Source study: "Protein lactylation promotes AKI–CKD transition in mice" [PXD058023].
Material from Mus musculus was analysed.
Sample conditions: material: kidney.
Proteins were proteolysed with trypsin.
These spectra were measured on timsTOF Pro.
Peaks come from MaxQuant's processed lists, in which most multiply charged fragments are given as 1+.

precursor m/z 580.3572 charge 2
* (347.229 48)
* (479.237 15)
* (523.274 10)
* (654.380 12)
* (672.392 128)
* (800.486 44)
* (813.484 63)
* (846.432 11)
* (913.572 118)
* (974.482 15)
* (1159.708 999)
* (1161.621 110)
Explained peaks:
  1159.708 precursor
  672.392 y5
  913.572 y7
  813.484 b7
  347.229 y2
  800.486 y6
  654.380 y5-18
Hits:
- FVIKPIDK(lac)K, 70%